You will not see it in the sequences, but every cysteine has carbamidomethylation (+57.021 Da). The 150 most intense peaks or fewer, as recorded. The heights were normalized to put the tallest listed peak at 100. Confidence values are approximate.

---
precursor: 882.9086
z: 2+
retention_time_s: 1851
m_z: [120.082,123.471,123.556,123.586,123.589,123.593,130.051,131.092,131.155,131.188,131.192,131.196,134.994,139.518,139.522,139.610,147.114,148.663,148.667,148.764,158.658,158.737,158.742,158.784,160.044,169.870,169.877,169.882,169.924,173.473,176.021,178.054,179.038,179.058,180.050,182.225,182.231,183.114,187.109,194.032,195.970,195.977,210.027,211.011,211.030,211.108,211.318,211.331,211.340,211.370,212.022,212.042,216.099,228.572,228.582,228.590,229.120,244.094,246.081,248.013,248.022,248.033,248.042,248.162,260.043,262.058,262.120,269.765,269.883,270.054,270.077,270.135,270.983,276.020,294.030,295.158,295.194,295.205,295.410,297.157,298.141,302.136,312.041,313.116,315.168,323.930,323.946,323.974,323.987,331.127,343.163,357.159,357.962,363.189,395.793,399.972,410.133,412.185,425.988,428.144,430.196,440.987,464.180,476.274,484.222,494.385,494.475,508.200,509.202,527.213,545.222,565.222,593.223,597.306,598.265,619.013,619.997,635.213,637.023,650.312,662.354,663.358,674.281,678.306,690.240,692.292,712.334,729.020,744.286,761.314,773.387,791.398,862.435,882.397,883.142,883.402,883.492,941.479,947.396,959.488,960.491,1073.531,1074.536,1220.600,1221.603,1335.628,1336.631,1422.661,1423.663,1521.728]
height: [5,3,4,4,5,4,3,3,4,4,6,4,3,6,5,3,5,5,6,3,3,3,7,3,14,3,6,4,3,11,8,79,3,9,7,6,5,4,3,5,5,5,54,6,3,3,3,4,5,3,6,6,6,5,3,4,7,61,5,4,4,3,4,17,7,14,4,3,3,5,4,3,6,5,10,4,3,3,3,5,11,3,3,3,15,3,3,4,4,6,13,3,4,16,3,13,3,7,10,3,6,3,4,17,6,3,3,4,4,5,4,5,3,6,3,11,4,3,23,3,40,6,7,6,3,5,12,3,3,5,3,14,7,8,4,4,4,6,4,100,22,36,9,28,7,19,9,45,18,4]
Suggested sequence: GGEVSDFNPAEWLDTK
Reliability: almost certain, 99%
Modifications: none; Matched intensity: 49%; Backbone bonds with an ion: 13 of 15; Protein: 3-oxoacyl-[acyl-carrier-protein] synthase 2 (fabF, Q1PYH6); Residues: 52-67; Measured neutral mass: 1763.803 Da
Annotation:
120.082	imm(F)
147.114	y1
187.109	int(VS)
211.108	int(EV-H2O)
216.099	a3
229.120	int(EV)
244.094	b3
248.162	y2
262.120	int(FN)
298.141	int(PAE)
302.136	int(VSD)
315.168	a4
343.163	b4
363.189	y3
412.185	b5-H2O
430.196	b5
464.180	int(SDFN)
476.274	y4
484.222	int(PAEW)
527.213	b6-H2O
545.222	b6
597.306	int(PAEWL)
662.354	y5
663.358	y5 isotope
674.281	b7-H2O
692.292	b7
712.334	int(PAEWLD)
773.387	y6-H2O
791.398	y6
862.435	y7
941.479	y8-H2O
959.488	y8
960.491	y8 isotope
1073.531	y9
1074.536	y9 isotope
1220.600	y10
1221.603	y10 isotope
1335.628	y11
1336.631	y11 isotope
1422.661	y12
1423.663	y12 isotope
1521.728	y13

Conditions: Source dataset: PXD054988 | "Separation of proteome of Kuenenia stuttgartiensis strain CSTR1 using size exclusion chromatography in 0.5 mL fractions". The sample was prepared from Candidatus Kuenenia stuttgartensis. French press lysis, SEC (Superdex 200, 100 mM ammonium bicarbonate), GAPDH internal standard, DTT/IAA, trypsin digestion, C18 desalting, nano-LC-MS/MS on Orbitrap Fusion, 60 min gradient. Sample details: run type: fraction series; strain: CSTR1; material: cell extract; extract: size exclusion fraction F17 (0.5 mL); fraction: F17. The protease used was trypsin. Spectra from Orbitrap Fusion, fragmentation method HCD.